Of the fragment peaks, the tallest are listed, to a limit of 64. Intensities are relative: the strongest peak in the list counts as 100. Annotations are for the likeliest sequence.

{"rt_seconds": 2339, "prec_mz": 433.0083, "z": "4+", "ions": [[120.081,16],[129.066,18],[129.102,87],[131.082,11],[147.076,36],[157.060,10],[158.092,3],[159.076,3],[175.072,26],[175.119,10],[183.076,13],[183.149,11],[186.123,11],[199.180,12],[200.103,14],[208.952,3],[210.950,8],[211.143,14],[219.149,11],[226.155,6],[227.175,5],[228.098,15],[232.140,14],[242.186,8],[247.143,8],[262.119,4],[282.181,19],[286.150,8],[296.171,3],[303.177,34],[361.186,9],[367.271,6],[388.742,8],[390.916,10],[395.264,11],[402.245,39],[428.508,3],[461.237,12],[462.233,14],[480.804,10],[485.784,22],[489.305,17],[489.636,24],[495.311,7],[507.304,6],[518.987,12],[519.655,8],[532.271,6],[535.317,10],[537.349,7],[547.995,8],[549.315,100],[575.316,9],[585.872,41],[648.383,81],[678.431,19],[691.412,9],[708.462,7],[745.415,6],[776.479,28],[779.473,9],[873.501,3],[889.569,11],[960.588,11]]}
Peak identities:
ion	m/z
y1 +R	175.119
y2 +G	232.140
y3 +A	303.177
y4 +V	402.245
y5 +F	549.315
y6 +V	648.383
y7 +K	776.479
y7++	388.742
y8 +L	889.569
y9++ +A	480.804
y10++ +L	537.349
y11++ +P	585.872
y11+++	390.916
y13++ +GK	678.431
y14+++ +Q	495.311
y15+++ +A	518.987
y16+++ +S	547.995
b2 +SS	175.072
y1-NH3	158.092
y3-NH3	286.150
b2-H2O	157.060
b3-H2O	228.098
a2	147.076
parent-H2O++++	428.508
internal-AG	129.066
internal-SA-CO	131.082
internal-SA	159.076
internal-PL-CO	183.149
internal-GK	186.123
internal-AQ	200.103
internal-PL	211.143
internal-VF-CO	219.149
internal-KP	226.155
internal-LK	242.186
internal-VF	247.143
internal-PLA	282.181
internal-PLAL	395.264
F immonium	120.081
Peptide call: SSAQGKPLALKVFVAGR
P(correct): 0.99
Modified residues: none | Molecular formula: C78H133N23O21 | Calculated mass: 1728.0046 Da | Precursor mass error: -0.3 ppm | Backbone bonds with an ion: 15 of 16 | Organism: Homo sapiens | Precursor neutral mass: 1728.004 Da | Residues the ladder does not order: G5-K6

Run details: The sample originates from Homo sapiens. Enzyme used for proteolysis: trypsin. The fragments were produced by HCD.